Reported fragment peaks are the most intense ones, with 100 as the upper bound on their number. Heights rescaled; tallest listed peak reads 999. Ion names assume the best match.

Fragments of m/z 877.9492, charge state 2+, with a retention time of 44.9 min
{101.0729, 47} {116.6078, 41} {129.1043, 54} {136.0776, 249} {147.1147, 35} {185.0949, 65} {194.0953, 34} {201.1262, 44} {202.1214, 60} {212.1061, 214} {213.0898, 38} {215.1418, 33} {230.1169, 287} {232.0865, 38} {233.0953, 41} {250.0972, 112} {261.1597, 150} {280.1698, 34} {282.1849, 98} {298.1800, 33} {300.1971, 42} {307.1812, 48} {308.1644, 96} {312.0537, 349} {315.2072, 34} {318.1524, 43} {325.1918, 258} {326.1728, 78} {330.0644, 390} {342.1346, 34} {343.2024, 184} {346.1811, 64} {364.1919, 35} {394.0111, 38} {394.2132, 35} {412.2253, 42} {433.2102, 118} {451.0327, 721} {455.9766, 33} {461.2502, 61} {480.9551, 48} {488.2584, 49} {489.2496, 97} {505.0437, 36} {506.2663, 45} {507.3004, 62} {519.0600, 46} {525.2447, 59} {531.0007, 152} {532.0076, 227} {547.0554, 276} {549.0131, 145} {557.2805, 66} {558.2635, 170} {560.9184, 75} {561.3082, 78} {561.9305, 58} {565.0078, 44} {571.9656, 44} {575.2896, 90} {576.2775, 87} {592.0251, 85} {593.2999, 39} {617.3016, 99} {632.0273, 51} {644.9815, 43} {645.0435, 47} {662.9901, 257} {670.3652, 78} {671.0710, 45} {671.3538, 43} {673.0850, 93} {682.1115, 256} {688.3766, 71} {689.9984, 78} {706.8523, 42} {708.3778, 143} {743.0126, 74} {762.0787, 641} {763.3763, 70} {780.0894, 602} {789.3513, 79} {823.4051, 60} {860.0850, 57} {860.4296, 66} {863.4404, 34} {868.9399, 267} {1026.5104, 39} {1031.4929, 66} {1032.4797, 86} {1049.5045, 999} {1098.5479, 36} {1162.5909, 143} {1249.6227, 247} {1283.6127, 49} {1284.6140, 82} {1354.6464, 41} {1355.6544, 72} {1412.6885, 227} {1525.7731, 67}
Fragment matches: y1 (147.1147), y2 (261.1597), y4 (433.2102), y5 (561.3082), y6 (708.3778), y7 (823.4051), y9 (1049.5045), y10 (1162.5909), y11 (1249.6227), y12 (1412.6885), y12++ (706.8523), y13 (1525.7731), b2 (230.1169), b3 (343.2024), b4 (506.2663), b5 (593.2999), y1-H2O (129.1043), y9-H2O (1031.4929), y9-NH3 (1032.4797), b2-H2O (212.1061), b2-NH3 (213.0898), b3-H2O (325.1918), b3-NH3 (326.1728), b4-H2O (488.2584), b5-H2O (575.2896), b5-NH3 (576.2775), b6-H2O (688.3766), a1 (101.0729), a2 (202.1214), a3 (315.2072), precursor-H2O++ (868.9399), int SLP-H2O (280.1698), int SLP (298.1800), int PED (342.1346), int IYS-H2O (346.1811), int IYS (364.1919), int PEDFK (617.3016), imm Y (136.0776)
Sequence: QTIYSLPEDFKGDNK
Confidence in the match: 0.99
Runners-up: none
Modifications: none; Theoretical neutral mass: 1753.8523 Da; Bond coverage: 11 of 14; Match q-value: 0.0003; Species: Brochothrix thermosphacta; Order not shown by the fragments: Q1-T2, P7-E8, G12-D13

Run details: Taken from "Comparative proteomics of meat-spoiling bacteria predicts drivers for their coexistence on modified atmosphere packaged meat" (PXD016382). The protein sample was treated with trypsin for digestion. Spectra were acquired by HCD fragmentation; the instrument was Q Exactive HF-X.